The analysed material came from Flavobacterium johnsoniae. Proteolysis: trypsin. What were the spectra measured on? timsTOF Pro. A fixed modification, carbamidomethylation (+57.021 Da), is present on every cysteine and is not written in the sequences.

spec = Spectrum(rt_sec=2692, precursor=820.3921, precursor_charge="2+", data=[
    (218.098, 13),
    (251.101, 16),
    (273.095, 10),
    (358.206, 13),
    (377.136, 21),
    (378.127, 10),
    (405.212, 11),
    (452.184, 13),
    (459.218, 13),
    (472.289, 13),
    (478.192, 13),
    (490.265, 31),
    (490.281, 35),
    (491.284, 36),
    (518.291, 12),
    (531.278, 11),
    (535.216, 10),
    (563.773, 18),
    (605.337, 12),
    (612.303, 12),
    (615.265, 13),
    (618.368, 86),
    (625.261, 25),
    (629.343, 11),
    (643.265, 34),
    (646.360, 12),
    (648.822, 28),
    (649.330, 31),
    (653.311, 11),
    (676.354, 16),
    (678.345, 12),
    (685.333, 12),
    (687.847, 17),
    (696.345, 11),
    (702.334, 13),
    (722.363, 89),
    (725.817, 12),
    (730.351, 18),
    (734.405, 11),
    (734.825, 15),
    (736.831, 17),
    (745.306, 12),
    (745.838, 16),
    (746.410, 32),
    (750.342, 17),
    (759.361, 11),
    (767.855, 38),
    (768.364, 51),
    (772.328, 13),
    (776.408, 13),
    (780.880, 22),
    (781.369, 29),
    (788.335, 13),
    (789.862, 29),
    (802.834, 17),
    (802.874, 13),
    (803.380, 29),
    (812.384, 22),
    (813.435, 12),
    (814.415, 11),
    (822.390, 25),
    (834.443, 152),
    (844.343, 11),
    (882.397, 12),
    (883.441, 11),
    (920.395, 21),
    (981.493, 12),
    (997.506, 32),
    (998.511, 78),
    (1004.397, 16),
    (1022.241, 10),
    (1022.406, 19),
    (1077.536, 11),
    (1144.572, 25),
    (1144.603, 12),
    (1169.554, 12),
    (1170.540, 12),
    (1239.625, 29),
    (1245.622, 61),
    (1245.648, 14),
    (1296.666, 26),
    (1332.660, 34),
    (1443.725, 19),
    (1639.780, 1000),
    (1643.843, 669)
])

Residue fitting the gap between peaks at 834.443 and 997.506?
The match is tyrosine (Y): gap 163.063, residue mass 163.063.

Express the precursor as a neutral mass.
Mass (neutral) 1638.770 Da, computed as (m/z − 1.00728) × 2.

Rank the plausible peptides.
YSGSTFYTDKPFAR
Certainty: firm

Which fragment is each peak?
618.37 = y5, 834.44 = y7, 997.51 = y8, 1144.57 = y9, 1245.62 = y10, 1332.66 = y11, 251.10 = b2, 643.27 = b6, 1022.41 = b9, 478.19 = b5-H2O, 625.26 = b6-H2O, 1004.40 = b9-H2O